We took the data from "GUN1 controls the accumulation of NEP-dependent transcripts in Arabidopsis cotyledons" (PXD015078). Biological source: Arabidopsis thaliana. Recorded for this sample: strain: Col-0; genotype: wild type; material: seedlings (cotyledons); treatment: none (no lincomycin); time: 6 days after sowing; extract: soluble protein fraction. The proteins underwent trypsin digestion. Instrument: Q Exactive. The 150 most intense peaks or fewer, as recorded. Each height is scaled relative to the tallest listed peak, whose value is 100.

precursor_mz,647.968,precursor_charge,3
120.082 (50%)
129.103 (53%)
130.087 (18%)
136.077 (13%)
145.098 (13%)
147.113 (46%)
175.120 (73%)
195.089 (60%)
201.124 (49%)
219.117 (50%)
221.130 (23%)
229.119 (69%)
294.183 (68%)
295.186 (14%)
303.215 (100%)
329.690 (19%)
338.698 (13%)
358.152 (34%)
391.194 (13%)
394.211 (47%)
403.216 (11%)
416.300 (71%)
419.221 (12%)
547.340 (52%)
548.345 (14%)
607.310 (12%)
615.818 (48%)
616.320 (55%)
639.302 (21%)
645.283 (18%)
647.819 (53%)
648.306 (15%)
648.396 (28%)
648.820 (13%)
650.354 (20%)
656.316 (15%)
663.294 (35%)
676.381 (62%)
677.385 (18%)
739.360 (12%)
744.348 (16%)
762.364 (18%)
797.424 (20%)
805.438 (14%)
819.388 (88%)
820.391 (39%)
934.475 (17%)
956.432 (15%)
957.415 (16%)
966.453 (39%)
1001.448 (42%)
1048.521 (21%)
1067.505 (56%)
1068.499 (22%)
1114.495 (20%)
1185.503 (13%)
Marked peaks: y1 = 175.120; y2 = 303.215; y3 = 416.300; y4 = 547.340; y5 = 676.381; y5^2+ = 338.698; y6 = 805.438; y6^2+ = 403.216; y7 = 956.432; y9 = 1114.495; b2 = 195.089; b3 = 358.152; b6 = 656.316; y5-18^2+ = 329.690; y6-18^2+ = 394.211; b6-17 = 639.302; b7-18 = 739.360; immonium Y = 136.077; y4 M+1 = 548.345; y5 M+1 = 677.385
Suggested sequence: GHYLNATAGTC(triox)EEMIKR
Reliability: 45%
Other contenders: GHYLNATAGTC(triox)EEMLKR (45%)
Mass alone cannot separate the I and L versions.